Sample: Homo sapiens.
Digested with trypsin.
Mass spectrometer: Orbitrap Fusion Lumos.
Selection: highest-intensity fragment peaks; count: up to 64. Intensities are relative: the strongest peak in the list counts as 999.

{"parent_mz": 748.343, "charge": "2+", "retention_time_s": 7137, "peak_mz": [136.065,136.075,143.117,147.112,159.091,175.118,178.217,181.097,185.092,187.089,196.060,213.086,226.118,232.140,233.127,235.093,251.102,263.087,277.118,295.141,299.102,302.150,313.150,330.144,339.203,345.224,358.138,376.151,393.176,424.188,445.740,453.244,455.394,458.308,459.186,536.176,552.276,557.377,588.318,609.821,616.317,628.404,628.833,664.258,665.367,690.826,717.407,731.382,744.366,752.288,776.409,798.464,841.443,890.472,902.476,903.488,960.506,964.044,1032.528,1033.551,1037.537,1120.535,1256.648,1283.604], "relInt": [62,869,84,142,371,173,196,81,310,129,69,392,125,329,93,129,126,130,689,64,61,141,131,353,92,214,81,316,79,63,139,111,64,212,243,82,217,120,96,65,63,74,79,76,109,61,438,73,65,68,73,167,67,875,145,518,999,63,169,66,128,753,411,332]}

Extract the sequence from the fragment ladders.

Converting the precursor at m/z 748.343 (2+) to neutral mass gives 1494.671 Da.

y ions: C-terminus first, starting mass water plus a proton (19.018):
y1 175.118: +156.100 = R
y2 232.140: +57.022 = G
y3 345.224: +113.084 = L/I
y4 458.308: +113.084 = L/I
y5 557.377: +99.069 = V
y6 717.407: +160.030 = C(+57.02)
y7 903.488: +186.081 = W
y8 960.506: +57.018 = G
y9 1120.535: +160.029 = C(+57.02)
y10 1283.604: +163.069 = Y
Last y -> MH+ (whole peptide): 212.07 = possibly D + P (order not shown)

b ladder, read from the N-terminal end, beginning with a proton (1.007):
b2 213.086: +212.079 = possibly D + P (order not shown)
b3 376.151: +163.065 = Y
b4 536.176: +160.025 = C(+57.02)

Putting the steps together: [212.079 Da]YC(+57.02)GWC(+57.02)VLLGR. This is not a full sequence. Mass does not tell L from I, so L stands for either.

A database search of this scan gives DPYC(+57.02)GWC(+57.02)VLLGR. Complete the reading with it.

DP weighs 212.080, for the gap of 212.079.
Whole peptide: calculated 1494.675 Da, measured 1494.671.

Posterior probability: 99%
Fragment ions: 175.118 y1, 232.140 y2, 345.224 y3, 458.308 y4, 557.377 y5, 717.407 y6, 903.488 y7, 960.506 y8, 1120.535 y9, 1283.604 y10, 690.826 y11 2+, 213.086 b2, 376.151 b3, 536.176 b4, 358.138 b3-H2O, 185.092 a2, 664.258 int(PYC(+57.02)GW), 136.075 Y immonium, 159.091 W immonium